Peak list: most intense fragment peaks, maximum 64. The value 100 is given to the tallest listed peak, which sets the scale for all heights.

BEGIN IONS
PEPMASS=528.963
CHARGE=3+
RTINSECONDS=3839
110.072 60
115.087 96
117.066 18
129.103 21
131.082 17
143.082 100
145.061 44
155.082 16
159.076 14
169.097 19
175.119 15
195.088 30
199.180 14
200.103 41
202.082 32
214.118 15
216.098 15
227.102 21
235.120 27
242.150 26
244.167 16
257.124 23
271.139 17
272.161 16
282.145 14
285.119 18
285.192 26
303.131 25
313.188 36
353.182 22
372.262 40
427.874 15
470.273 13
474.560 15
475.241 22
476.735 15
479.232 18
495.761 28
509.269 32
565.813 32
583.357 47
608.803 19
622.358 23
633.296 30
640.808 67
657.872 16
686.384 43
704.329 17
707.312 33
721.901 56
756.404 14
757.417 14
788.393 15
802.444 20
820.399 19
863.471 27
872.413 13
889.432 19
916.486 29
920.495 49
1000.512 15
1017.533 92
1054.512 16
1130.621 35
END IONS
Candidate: AAAGALITNTNSQPKK [99%]
Chemical formula: C67H117N21O23 | Calculated mass: 1583.8631 Da | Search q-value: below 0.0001 | Measured neutral mass: 1583.867 Da
Marked peaks:
115.087,a2
129.103,y1-H2O
143.082,b2
200.103,internal-AAG
214.118,b3
242.150,y4-NH3++
271.139,b4
285.119,internal-TNS-H2O
303.131,internal-TNS
313.188,internal-AGAL
372.262,y3
509.269,y9++
565.813,y10++
622.358,y11++
657.872,y12++
686.384,y13++
721.901,y14++
757.417,y15++
802.444,y7
916.486,y8
1000.512,y9-NH3
1017.533,y9
1130.621,y10

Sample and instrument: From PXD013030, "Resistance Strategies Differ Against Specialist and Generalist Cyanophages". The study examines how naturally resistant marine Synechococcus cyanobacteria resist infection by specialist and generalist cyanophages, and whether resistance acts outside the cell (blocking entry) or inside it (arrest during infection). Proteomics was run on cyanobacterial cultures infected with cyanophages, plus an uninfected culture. Sample details: organism: Synechococcus; treatment: cyanophage infection. Cleaved with trypsin. Instrument: Q Exactive, HCD.